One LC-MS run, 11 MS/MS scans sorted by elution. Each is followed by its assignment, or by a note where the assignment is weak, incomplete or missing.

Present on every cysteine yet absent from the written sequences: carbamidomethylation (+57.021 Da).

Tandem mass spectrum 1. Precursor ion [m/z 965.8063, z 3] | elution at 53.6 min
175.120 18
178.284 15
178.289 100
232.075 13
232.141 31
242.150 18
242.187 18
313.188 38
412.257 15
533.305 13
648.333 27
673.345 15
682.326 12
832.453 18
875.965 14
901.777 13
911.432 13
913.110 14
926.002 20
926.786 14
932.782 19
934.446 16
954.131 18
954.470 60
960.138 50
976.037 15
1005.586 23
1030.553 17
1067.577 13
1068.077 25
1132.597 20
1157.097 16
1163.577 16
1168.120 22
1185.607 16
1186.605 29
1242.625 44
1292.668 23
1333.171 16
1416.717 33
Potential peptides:
#1 ACEEAAEGQ(+0.98)VVSPVNFNSPGQVVIAGHK (more likely than not, 70%)
#2 ACEEAAEGQVVSPVN(+0.98)FNSPGQVVIAGHK (less likely, 5%)
#3 something else (less likely, 25%)
Assignments (best match): 960.138 [p-NH3+++], 1068.077 [y(21)++], 1005.586 [y(10)], 1168.120 [y(23)++], 1132.597 [y(22)++], 242.150 [internal IAG], 832.453 [y(16)++], 1030.553 [y(20)-H2O++], 875.965 [y(17)++], 232.075 [b(2)]

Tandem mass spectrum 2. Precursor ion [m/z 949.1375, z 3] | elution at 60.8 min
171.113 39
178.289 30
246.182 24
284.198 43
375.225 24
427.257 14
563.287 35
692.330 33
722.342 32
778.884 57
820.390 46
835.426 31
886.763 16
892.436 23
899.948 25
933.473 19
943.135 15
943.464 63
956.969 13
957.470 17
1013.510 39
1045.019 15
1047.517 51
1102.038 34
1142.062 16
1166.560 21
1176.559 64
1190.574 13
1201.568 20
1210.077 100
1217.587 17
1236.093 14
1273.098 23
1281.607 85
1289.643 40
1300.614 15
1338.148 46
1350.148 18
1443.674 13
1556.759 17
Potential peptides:
#1 AVIE(+14.02)SENSAERDQLLENLQEGMEVK (highly likely, 90%)
Assignments: 1210.077 [y(21)++], 1281.607 [y(22)++], 1176.559 [y(10)], 943.464 [p-NH3+++], 778.884 [b(14)++], 1047.517 [y(9)], 820.390 [y(7)], 1338.148 [y(23)++], 284.198 [b(3)], 1289.643 [y(11)], 1013.510 [b(18)++], 171.113 [b(2)], 563.287 [y(5)], 1102.038 [y(19)++], 692.330 [y(6)], 722.342 [b(13)++], 835.426 [b(15)++], 899.948 [b(16)++], 375.225 [y(3)], 246.182 [y(2)], 892.436 [y(23)+++], 1273.098 [y(22)-NH3++], 1166.560 [y(20)++], 1201.568 [y(21)-NH3++], 933.473 [y(8)], 1350.148 [b(24)++], 957.470 [y(16)-NH3++], 1556.759 [b(14)], 1142.062 [b(20)++], 1300.614 [b(23)++], 943.135 [p-H2O+++], 1045.019 [y(18)++], 427.257 [b(4)], 1236.093 [b(22)++], 956.969 [b(17)++], 1443.674 [b(13)]

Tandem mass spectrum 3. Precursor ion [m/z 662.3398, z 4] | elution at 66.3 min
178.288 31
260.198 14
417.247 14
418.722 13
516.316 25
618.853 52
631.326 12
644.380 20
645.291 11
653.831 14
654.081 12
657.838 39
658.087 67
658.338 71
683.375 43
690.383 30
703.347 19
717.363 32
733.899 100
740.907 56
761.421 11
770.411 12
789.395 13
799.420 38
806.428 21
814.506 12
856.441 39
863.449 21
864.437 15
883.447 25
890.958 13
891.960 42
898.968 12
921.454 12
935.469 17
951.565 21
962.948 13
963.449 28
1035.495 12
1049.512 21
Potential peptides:
#1 SKLE(+14.02)NMFANMTEGEVHEVNIVLK (less likely, 30%)
#2 something else (more likely than not, 70%)
Assignments: 733.899 [y(13)++], 658.338 [p-NH3++++ isotope], 658.087 [p-NH3++++], 618.853 [y(11)++], 683.375 [y(12)++], 891.960 [y(16)++], 657.838 [p-H2O++++], 856.441 [y(15)++], 799.420 [y(14)++], 717.363 [b(6)], 883.447 [y(16)-NH3++], 951.565 [y(8)], 1049.512 [b(9)], 935.469 [b(8)], 864.437 [b(7)], 260.198 [y(2)], 814.506 [y(7)]

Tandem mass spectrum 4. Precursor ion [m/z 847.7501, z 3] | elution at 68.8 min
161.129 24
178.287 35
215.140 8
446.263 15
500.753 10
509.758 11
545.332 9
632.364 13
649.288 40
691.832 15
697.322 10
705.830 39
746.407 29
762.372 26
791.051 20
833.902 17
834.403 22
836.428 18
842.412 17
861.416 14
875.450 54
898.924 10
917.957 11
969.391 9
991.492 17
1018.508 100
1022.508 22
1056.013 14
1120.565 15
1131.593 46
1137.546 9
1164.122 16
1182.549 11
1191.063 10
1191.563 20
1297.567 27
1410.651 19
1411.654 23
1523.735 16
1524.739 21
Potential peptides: no confident match

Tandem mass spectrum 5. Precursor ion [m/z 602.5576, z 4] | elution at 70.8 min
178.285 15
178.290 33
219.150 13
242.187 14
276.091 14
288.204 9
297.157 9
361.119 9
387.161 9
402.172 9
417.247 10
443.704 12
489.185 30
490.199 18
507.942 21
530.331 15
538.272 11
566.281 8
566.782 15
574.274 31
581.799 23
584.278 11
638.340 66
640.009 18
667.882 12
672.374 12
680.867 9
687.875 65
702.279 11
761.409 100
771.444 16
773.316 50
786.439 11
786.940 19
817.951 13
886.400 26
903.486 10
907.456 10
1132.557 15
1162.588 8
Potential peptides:
#1 DM(+15.99)GGLPDALFVIDADHE(+14.02)HIAIK (less likely, 20%)
#2 DM(+15.99)GGLPDALFVID(+14.02)ADHEHIAIK (less likely, 10%)
#3 DM(+15.99)GGLPDALFVIDAD(+14.02)HEHIAIK (less likely, 10%)
#4 something else (about even, 60%)
Assignments (best match): 761.409 [y(13)++], 638.340 [y(11)++], 687.875 [y(12)++], 773.316 [b(8)], 886.400 [b(9)], 581.799 [y(10)++], 507.942 [y(13)+++], 490.199 [b(5)], 640.009 [y(17)+++], 242.187 [y(2)-H2O], 817.951 [y(14)++], 702.279 [b(7)], 1162.588 [y(10)]

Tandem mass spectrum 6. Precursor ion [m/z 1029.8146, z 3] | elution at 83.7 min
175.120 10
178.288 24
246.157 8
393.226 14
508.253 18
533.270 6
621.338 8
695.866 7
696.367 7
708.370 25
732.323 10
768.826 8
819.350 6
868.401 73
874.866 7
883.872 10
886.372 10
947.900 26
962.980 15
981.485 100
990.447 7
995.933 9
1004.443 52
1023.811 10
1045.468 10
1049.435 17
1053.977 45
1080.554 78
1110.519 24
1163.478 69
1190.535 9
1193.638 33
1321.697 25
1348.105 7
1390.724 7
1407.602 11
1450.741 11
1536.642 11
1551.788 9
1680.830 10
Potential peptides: no peptide assigned

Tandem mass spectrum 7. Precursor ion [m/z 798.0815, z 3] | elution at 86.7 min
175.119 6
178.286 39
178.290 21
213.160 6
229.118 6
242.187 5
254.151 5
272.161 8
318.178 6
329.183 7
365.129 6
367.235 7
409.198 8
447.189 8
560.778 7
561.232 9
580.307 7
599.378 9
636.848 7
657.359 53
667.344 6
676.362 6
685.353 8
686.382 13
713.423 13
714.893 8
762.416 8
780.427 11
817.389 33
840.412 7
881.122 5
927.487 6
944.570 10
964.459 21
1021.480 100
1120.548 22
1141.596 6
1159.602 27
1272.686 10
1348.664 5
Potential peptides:
#1 VATITLNPAYDLVGFCPEIE(+14.02)R (highly likely, 85%)
#2 VATITLNPAYDLVGFCPE(+14.02)IER (less likely, 5%)
Assignments (best match): 1021.480 [y(8)], 657.359 [y(5)], 817.389 [y(6)], 1159.602 [b(11)], 1120.548 [y(9)], 964.459 [y(7)], 713.423 [b(7)], 1272.686 [b(12)], 599.378 [b(6)], 447.189 [internal PAYD], 272.161 [b(3)], 409.198 [y(6)++], 560.778 [y(9)++], 840.412 [y(14)++], 329.183 [y(5)++], 367.235 [b(4)-H2O], 175.119 [y(1)], 213.160 [internal LV], 229.118 [internal DL], 318.178 [y(2)], 365.129 [internal GFC], 1141.596 [b(11)-H2O], 254.151 [b(3)-H2O], 1348.664 [y(11)]

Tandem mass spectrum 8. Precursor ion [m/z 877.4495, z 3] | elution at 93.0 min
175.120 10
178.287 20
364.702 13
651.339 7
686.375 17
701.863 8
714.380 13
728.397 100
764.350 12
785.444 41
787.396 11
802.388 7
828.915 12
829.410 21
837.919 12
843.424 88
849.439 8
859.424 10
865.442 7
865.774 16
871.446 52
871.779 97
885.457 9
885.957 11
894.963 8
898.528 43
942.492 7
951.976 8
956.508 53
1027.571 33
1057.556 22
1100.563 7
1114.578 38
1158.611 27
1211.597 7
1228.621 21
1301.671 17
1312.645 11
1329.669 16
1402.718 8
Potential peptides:
#1 TDLDKLVIEME(+14.02)TNGTIDPEE(+14.02)AIR (about even, 45%)
#2 TDLDKLVIEME(+14.02)TNGTIDPE(+14.02)EAIR (about even, 45%)
Assignments (best match): 728.397 [y(6)], 871.779 [p-NH3+++], 843.424 [y(7)], 956.508 [y(8)], 871.446 [p-H2O+++], 898.528 [b(8)], 785.444 [b(7)], 1114.578 [y(10)], 1027.571 [b(9)], 1158.611 [b(10)], 1057.556 [y(9)], 829.410 [b(15)-NH3++], 1228.621 [y(11)], 1301.671 [b(11)], 686.375 [b(6)], 1329.669 [y(12)], 364.702 [y(6)++], 828.915 [b(15)-H2O++], 837.919 [b(15)++], 885.957 [b(16)-NH3++], 1312.645 [y(12)-NH3], 787.396 [b(14)++], 175.120 [y(1)], 885.457 [b(16)-H2O++], 951.976 [b(17)++], 701.863 [b(12)++], 1402.718 [b(12)], 651.339 [b(11)++], 1211.597 [y(11)-NH3], 802.388 [y(14)++]

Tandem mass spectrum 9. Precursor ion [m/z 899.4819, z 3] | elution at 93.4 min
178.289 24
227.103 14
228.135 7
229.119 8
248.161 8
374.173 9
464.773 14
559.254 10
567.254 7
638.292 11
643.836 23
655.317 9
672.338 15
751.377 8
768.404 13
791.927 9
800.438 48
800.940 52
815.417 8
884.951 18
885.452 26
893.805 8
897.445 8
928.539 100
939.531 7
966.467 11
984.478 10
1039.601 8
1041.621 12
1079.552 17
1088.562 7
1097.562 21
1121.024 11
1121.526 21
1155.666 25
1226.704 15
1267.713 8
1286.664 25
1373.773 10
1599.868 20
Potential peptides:
#1 VNNANAALESLPEFANLPVEELITK (highly likely, 90%)
Assignments: 928.539 [y(8)], 800.940 [y(14)++ isotope], 800.438 [y(14)++], 1155.666 [y(10)], 1097.562 [b(11)], 1599.868 [y(14)], 1079.552 [b(11)-H2O], 672.338 [internal PEFANL], 1226.704 [y(11)], 464.773 [y(8)++], 227.103 [internal PE], 768.404 [b(8)], 1041.621 [y(9)], 966.467 [b(10)-H2O], 638.292 [b(7)-NH3], 559.254 [internal PEFAN], 1373.773 [y(12)], 984.478 [b(10)], 655.317 [b(7)], 791.927 [y(14)-NH3++], 374.173 [internal PEF], 751.377 [b(8)-NH3], 229.119 [internal VE], 248.161 [y(2)], 893.805 [p-NH3+++], 897.445 [b(9)], 228.135 [internal NL], 567.254 [b(6)-NH3]

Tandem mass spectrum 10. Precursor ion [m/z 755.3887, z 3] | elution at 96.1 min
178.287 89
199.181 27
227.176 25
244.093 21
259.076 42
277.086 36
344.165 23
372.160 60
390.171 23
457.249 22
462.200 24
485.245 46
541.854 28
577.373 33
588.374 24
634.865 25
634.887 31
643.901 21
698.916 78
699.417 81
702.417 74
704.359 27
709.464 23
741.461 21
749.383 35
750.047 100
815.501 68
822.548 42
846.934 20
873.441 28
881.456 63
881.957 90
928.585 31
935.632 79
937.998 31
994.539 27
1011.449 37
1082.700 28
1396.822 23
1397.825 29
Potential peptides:
#1 EM(+15.99)LIADGIDPNELLNSLAAVK + a sodium ion in place of a proton (+21.982 Da) (site open) (about even, 40%)
#2 something else (about even, 60%)
Assignments: 881.957 [y(17)++ isotope], 702.417 [y(7)], 815.501 [y(8)], 881.456 [y(17)++], 372.160 [b(3)-H2O], 485.245 [b(4)-H2O], 259.076 [b(2)-H2O], 277.086 [b(2)], 749.383 [p-H2O+++], 937.998 [y(18)++], 928.585 [y(9)], 994.539 [y(19)++], 634.865 [y(12)++], 462.200 [internal ID(+21.98)PN], 588.374 [y(6)], 390.171 [b(3)], 244.093 [internal ADG]

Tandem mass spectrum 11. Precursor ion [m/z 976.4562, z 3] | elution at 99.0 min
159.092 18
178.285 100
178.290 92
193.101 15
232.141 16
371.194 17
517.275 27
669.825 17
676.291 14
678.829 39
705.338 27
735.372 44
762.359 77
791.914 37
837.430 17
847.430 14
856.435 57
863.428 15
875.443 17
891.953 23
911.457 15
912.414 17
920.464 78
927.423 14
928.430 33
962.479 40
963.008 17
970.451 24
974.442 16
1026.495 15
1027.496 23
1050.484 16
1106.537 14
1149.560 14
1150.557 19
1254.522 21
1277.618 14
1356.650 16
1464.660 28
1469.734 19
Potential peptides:
#1 TPEYDELFSGDPIWATE(+14.02)SIGGMGLDGR (about even, 40%)
#2 something else (about even, 60%)
Assignments: 762.359 [y(8)], 962.479 [y(10)], 1464.660 [b(13)], 517.275 [y(5)], 705.338 [y(7)], 970.451 [p-H2O+++], 1254.522 [b(11)], 159.092 [imm W], 875.443 [y(9)], 837.430 [y(16)++], 232.141 [y(2)], 1277.618 [y(13)]

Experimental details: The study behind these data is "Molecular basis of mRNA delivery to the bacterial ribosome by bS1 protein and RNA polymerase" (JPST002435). Organism(s): Escherichia coli. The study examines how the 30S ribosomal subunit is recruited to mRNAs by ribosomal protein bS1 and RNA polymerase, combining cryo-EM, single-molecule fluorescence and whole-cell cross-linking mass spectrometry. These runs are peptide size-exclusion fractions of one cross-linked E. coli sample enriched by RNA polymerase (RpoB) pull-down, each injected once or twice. The sample: fraction: peptide SEC fraction 7. Cleaved with trypsin. The mass spectrometer used was Orbitrap Fusion Lumos, with HCD as the fragmentation method.